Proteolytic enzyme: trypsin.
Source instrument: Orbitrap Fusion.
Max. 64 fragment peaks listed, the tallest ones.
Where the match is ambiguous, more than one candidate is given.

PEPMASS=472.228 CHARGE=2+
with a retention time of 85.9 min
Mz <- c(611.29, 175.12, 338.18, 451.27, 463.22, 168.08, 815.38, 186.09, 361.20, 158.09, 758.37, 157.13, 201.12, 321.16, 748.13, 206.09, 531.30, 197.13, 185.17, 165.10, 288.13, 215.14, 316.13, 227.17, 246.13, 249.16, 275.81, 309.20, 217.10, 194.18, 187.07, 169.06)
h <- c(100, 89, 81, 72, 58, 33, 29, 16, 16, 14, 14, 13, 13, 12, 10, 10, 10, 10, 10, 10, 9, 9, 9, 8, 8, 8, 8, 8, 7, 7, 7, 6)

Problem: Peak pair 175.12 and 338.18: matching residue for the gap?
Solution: Gap of 163.06 observed, consistent with residue mass 163.06 for tyrosine (Y).

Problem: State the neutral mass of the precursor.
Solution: It comes to 942.441 Da, via (m/z − 1.00728) × 2.

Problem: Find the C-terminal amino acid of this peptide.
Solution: The residue is arginine (R).

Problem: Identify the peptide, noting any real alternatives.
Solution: QGFC[Carbamidomethyl]IYR [0.99]

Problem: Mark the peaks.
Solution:
175.12 y1
338.18 y2
451.27 y3
611.29 y4
758.37 y5
815.38 y6
186.09 b2
321.16 y2-NH3
168.08 b2-H2O
169.06 b2-NH3
316.13 b3-NH3
158.09 a2
463.22 p-H2O(2+)